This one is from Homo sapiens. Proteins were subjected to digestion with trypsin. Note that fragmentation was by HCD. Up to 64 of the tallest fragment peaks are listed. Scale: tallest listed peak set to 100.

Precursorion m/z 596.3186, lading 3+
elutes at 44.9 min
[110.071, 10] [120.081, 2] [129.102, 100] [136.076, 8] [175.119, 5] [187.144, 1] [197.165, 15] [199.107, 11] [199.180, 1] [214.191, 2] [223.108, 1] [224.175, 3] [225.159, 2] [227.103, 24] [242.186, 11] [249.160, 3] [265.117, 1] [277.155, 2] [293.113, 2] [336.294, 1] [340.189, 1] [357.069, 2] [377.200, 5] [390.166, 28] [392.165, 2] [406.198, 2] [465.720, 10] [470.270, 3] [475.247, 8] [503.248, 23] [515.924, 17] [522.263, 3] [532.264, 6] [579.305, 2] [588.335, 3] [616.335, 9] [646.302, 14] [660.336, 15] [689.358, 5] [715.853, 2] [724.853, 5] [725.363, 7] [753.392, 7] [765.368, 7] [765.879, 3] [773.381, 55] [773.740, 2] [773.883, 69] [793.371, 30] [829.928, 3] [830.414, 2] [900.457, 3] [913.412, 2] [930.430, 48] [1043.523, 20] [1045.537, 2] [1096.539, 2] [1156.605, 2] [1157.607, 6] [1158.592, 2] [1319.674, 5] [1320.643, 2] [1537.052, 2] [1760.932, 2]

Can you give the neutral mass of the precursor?
It comes to 1785.934 Da, via (m/z − 1.00728) × 3.

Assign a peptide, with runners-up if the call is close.
KIPEYLIHFNGWNR
Match probability: 0.99

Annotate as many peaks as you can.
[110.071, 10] [imm H] [120.081, 2] [imm F] [129.102, 100] [?] [136.076, 8] [imm Y] [175.119, 5] [y1] [187.144, 1] [?] [197.165, 15] [?] [199.107, 11] [PE-28 internal] [199.180, 1] [?] [214.191, 2] [a2] [223.108, 1] [?] [224.175, 3] [b2-18] [225.159, 2] [b2-17] [227.103, 24] [PE internal] [242.186, 11] [b2] [249.160, 3] [YL-28 internal] [265.117, 1] [EY-28 internal] [277.155, 2] [YL internal] [293.113, 2] [EY internal] [336.294, 1] [?] [340.189, 1] [IPE internal] [357.069, 2] [?] [377.200, 5] [?] [390.166, 28] [PEY internal] [392.165, 2] [?] [406.198, 2] [EYL internal] [465.720, 10] [y7^2] [470.270, 3] [?] [475.247, 8] [y3] [503.248, 23] [IPEY internal] [515.924, 17] [y12^3] [522.263, 3] [y8^2] [532.264, 6] [y4] [579.305, 2] [?] [588.335, 3] [?] [616.335, 9] [PEYLI internal] [646.302, 14] [y5] [660.336, 15] [y10^2] [689.358, 5] [?] [715.853, 2] [y11-18^2] [724.853, 5] [y11^2] [725.363, 7] [?] [753.392, 7] [PEYLIH internal] [765.368, 7] [?] [765.879, 3] [?] [773.381, 55] [y12^2] [773.740, 2] [?] [773.883, 69] [y12^2 iso1] [793.371, 30] [y6] [829.928, 3] [y13^2] [830.414, 2] [?] [900.457, 3] [?] [913.412, 2] [y7-17] [930.430, 48] [y7] [1043.523, 20] [y8] [1045.537, 2] [?] [1096.539, 2] [?] [1156.605, 2] [y9] [1157.607, 6] [?] [1158.592, 2] [?] [1319.674, 5] [y10] [1320.643, 2] [?] [1537.052, 2] [?] [1760.932, 2] [?]